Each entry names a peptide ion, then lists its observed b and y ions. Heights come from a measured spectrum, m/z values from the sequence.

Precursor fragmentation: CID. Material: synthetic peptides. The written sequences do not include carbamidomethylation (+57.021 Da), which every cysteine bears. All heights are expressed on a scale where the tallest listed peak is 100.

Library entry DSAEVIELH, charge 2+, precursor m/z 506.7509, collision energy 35
-----
  156.077   11 y1
  203.066   12 b2
  256.147   28 y4²⁺
  269.161   44 y2
  274.103   15 b3
  305.682   2 y5²⁺
  370.203   2 y6²⁺
  398.203   68 y3
  403.146   53 b4
  405.721   21 y7²⁺
  449.237   30 y8²⁺
  511.287   69 y4
  610.356   100 y5
  615.298   52 b6
  739.398   60 y6
  744.341   35 b7
  810.436   40 y7
  857.425   8 b8
-----

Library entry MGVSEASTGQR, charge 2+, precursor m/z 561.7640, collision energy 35
-----
  175.119   5 y1
  189.069   18 b2
  288.138   35 b3
  303.178   6 y2
  360.199   31 y3
  375.170   9 b4
  418.199   2 y8²⁺
  461.247   32 y4
  467.733   19 y9²⁺
  496.244   7 y10²⁺
  504.212   23 b5
  548.279   63 y5
  575.249   12 b6
  619.316   86 y6
  662.281   5 b7
  748.358   38 y7
  763.329   6 b8
  820.351   3 b9
  835.390   100 y8
  934.459   6 y9
  948.409   7 b10
  991.480   12 y10
-----

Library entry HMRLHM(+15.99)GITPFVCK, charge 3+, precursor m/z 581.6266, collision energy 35
-----
  269.107   9 b2
  307.143   41 y2
  325.670   9 y5²⁺
  338.179   27 b5²⁺
  376.194   9 y6²⁺
  406.212   18 y3
  411.697   27 b6²⁺
  425.208   5 b3
  432.736   5 y7²⁺
  440.207   36 b7²⁺
  461.247   14 y8²⁺
  496.749   68 b8²⁺
  534.764   18 y9²⁺
  538.292   82 b4
  547.273   41 b9²⁺
  553.280   100 y4
  595.800   9 b10²⁺
  603.294   5 y10²⁺
  650.333   64 y5
  659.836   9 y11²⁺
  669.334   68 b11²⁺
  675.351   41 b5
  718.868   64 b12²⁺
  737.887   50 y12²⁺
  751.381   73 y6
  798.883   45 b13²⁺
  803.407   86 y13²⁺
  822.386   5 b6
  864.465   9 y7
  921.486   27 y8
  992.492   9 b8
  1068.522   9 y9
  1093.539   5 b9
-----

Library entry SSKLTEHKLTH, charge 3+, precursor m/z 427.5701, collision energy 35
-----
  129.066   12 y2²⁺
  156.077   28 y1
  175.071   6 b2
  249.655   3 y4²⁺
  257.124   7 y2
  303.166   4 b3
  318.185   100 y5²⁺
  370.208   25 y3
  392.203   19 b7²⁺
  416.250   51 b4
  433.230   4 y7²⁺
  456.251   16 b8²⁺
  489.772   41 y8²⁺
  498.303   30 y4
  512.793   12 b9²⁺
  517.298   1 b5
  553.819   62 y9²⁺
  563.317   33 b10²⁺
  597.336   12 y10²⁺
  635.362   4 y5
  646.341   22 b6
  783.400   3 b7
-----